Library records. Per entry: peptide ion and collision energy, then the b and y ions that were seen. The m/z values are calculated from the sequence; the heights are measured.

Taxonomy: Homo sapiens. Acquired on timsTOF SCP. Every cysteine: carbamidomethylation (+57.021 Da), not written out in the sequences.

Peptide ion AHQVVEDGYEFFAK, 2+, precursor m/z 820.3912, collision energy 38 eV
(209.103 0.824) "b2+"
(337.162 1.000) "b3+"
(436.230 0.692) "b4+"
(512.287 1.000) "y4+"
(535.299 0.494) "b5+"
(664.341 0.725) "b6+"
(779.368 0.593) "b7+"
(861.414 0.242) "y7+"
(999.453 0.890) "b9+"
(1105.484 0.813) "y9+"
(1204.552 0.967) "y10+"
(1275.564 0.099) "b11+"
(1303.620 0.439) "y11+"
(1431.679 0.253) "y12+"

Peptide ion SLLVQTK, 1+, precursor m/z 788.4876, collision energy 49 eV
(248.160 0.481) "y2+"
(314.207 0.373) "b3+"
(376.219 1.000) "y3+"
(413.276 0.410) "b4+"
(475.287 0.523) "y4+"
(541.334 0.217) "b5+"
(588.372 0.330) "y5+"
(642.382 0.392) "b6+"
(701.456 0.420) "y6+"

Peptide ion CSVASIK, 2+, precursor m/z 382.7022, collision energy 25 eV
(248.070 0.374) "b2+"
(260.197 0.531) "y2+"
(347.138 0.419) "b3+"
(347.229 0.531) "y3+"
(418.175 0.402) "b4+"
(418.266 1.000) "y4+"
(505.208 0.324) "b5+"
(517.334 0.570) "y5+"
(604.366 0.749) "y6+"
(618.292 0.302) "b6+"

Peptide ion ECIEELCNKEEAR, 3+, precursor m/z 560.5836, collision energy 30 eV
(246.156 0.369) "y2+"
(290.081 0.262) "b2+"
(373.693 0.322) "y6++"
(403.165 0.271) "b3+"
(453.709 0.498) "y7++"
(504.241 0.523) "y4+"
(510.251 0.352) "y8++"
(532.207 0.189) "b4+"
(574.772 0.378) "y9++"
(632.336 0.301) "y5+"
(639.293 1.000) "y10++"
(695.835 0.446) "y11++"
(746.379 0.399) "y6+"
(774.334 0.176) "b6+"
(775.851 0.369) "y12++"
(906.410 0.386) "y7+"
(1019.494 0.197) "y8+"